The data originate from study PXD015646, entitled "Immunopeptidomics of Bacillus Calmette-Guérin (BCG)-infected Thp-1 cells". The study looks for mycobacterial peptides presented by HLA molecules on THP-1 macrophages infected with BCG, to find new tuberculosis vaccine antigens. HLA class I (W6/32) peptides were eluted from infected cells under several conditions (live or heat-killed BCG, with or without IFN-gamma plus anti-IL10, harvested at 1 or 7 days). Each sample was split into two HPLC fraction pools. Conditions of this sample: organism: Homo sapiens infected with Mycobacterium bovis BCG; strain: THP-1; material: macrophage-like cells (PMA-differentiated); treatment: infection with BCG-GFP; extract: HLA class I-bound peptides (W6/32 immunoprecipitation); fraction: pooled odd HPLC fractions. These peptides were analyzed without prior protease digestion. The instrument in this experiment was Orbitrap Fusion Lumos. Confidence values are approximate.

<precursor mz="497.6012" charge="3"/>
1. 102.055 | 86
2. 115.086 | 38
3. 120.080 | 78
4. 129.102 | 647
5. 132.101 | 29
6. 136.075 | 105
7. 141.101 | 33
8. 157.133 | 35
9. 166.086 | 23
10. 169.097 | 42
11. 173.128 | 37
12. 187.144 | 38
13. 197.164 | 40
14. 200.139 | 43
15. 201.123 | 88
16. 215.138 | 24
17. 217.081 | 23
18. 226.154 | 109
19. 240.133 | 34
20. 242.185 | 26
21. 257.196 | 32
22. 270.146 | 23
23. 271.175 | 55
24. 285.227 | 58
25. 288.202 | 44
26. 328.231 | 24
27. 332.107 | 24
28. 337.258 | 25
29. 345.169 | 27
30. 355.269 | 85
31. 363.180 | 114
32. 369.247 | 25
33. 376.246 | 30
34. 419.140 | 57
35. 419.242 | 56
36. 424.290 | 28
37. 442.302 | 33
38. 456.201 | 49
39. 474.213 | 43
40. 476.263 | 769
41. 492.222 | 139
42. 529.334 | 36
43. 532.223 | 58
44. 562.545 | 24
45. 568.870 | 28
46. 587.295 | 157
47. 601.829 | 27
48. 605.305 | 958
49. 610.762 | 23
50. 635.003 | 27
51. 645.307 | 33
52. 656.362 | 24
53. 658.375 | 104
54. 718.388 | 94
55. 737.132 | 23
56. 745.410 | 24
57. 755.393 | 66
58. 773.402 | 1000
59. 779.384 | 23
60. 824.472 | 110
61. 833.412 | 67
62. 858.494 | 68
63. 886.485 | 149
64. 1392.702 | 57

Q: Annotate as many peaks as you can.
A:
mz,ion
132.101,y1 +L
288.202,y2 +R
419.242,y3 +M
476.263,y4 +G
605.305,y5 +E
718.388,y6 +I
833.412,y7 +D
242.185,b2 +KL
355.269,b3 +L
442.302,b4 +S
529.334,b5 +S
658.375,b6 +E
773.402,b7 +D
886.485,b8 +I
271.175,y2-NH3
587.295,y5-H2O
337.258,b3-H2O
424.290,b4-H2O
755.393,b7-H2O
745.410,a7
858.494,a8
173.128,internal LS-CO
201.123,internal LS
217.081,internal SE
332.107,internal SED
345.169,internal GMR
419.140,internal SSED
474.213,internal EGMR
102.055,imm E

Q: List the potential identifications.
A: KLLSSEDIEGMRL
Confidence in the match: very high
Lower-ranked matches: none close

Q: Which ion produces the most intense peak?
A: m/z 773.402 represents b7, namely the first 7 residues (KLLSSED), charge 1+.